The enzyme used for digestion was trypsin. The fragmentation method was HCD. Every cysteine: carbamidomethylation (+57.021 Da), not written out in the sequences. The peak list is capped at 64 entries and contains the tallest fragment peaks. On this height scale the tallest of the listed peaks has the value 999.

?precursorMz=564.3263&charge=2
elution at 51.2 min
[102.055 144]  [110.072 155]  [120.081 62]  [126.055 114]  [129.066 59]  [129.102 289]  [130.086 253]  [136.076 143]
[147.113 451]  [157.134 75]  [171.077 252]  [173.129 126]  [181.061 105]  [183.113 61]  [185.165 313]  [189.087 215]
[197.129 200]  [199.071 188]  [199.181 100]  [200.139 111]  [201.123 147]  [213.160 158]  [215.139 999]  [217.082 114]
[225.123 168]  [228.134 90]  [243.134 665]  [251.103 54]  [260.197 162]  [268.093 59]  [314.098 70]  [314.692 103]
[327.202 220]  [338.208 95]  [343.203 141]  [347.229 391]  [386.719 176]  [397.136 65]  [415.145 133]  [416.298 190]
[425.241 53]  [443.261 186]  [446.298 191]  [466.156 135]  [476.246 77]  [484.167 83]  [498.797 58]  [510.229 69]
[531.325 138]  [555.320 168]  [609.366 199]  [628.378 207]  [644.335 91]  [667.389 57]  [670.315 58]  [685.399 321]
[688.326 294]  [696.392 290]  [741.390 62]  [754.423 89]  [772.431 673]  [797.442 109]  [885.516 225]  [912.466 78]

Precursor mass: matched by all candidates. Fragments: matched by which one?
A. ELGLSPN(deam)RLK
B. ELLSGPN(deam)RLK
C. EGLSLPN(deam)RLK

B, sequence ELLSGPN(deam)RLK. In terms of matched b and y ions, the counts are 9 for A, 13 for B and 6 for C.

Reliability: 99%
Identified fragments: y(1)+ at 147.113 | y(2)+ at 260.197 | y(3)+ at 416.298 | y(4)+ at 531.325 | y(5)+ at 628.378 | y(5)++ at 314.692 | y(6)+ at 685.399 | y(6)++ at 343.203 | y(7)+ at 772.431 | y(7)++ at 386.719 | y(8)+ at 885.516 | y(8)++ at 443.261 | b(2)+ at 243.134 | y(1)-H2O+ at 129.102 | y(1)-NH3+ at 130.086 | y(7)-H2O+ at 754.423 | b(2)-H2O+ at 225.123 | b(3)-H2O+ at 338.208 | b(4)-H2O+ at 425.241 | a(1)+ at 102.055 | a(2)+ at 215.139 | p-H2O++ at 555.320 | int. LS-CO at 173.129 | int. LS-H2O at 183.113 | int. LS at 201.123